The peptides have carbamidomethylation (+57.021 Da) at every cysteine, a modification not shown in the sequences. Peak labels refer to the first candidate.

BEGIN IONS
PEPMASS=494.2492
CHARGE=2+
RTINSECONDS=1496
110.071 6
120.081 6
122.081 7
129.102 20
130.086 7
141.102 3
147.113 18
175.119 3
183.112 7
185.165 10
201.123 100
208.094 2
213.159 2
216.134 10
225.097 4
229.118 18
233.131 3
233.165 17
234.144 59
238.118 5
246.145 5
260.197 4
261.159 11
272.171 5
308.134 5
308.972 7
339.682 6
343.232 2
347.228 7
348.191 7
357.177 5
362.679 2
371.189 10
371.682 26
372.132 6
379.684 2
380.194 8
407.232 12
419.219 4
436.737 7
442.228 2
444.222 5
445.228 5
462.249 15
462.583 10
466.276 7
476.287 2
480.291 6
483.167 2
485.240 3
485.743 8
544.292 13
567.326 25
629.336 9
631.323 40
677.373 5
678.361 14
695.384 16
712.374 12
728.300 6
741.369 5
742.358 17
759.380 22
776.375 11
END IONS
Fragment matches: 147.113 is y1 | 260.197 is y2 | 407.232 is y3 | 544.292 is y4 | 631.323 is y5 | 759.380 is y6 | 380.194 is y6++ | 436.737 is y7++ | 229.118 is b2 | 357.177 is b3 | 728.300 is b6 | 129.102 is y1-H2O | 130.086 is y1-NH3 | 343.232 is y3-CH4SO | 480.291 is y4-CH4SO | 567.326 is y5-CH4SO | 695.384 is y6-CH4SO | 741.369 is y6-H2O | 742.358 is y6-NH3 | 371.189 is y6-H2O++ | 371.682 is y6-NH3++ | 201.123 is a2 | 462.249 is prec-CH4SO++ | 485.240 is prec-H2O++ | 225.097 is int. SH | 372.132 is int. SHM(+15.99) | 110.071 is Imm-H
Best hit: DLQSHM(+15.99)IK
Assignment confidence: 0.99
Chemical formula: C41H70N12O14S
Intensity explained: 59%
Backbone bonds with an ion: 7 of 7
Taxon: Homo sapiens
Observed mass: 986.484 Da
Residues whose order the peaks leave open: none

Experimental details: Species of origin: Homo sapiens. The proteins underwent trypsin digestion. Peptides were fragmented with HCD.